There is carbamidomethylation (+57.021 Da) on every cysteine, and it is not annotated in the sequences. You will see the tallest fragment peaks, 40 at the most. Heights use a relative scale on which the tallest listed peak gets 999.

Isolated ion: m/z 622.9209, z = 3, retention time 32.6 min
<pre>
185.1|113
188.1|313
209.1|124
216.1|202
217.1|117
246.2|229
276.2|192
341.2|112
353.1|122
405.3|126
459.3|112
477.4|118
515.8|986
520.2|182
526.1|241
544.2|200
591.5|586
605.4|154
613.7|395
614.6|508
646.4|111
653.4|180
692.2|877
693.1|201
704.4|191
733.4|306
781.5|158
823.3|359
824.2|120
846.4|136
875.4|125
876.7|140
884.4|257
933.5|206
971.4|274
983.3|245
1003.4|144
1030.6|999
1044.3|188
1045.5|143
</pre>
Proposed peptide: EPSETPDQCMTADETR
Estimated confidence: confident, 99%
Mods: only the fixed ones | Chemical formula: C72H115N21O33S2 | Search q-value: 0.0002 | From protein: CD44 antigen (Cd44, P15379) | Position in protein: 752-767 | Observed mass: 1865.741 Da
Explained peaks:
209.1 → b2-H2O
276.2 → y2
405.3 → y3
520.2 → y4
526.1 → b5-H2O
544.2 → b5
613.7 → y10++
653.4 → y11-H2O++
692.2 → y6
693.1 → y6 isotope
823.3 → y7
824.2 → y7 isotope
884.4 → b8
983.3 → y8
1044.3 → b9
1045.5 → b9 isotope

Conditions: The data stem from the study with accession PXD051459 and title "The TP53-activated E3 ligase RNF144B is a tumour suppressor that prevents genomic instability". Organism(s): Mus musculus. Sample conditions: material: oncogene-expressing (E1A, HRas G12V) mouse embryonic fibroblasts; genotype: Rnf144b knockdown (shRNA); medium: DMEM with 10% FBS. The digest was prepared with trypsin. MS2 spectra: HCD, acquired on Orbitrap Eclipse. Fragment m/z values are accurate only to about 0.5.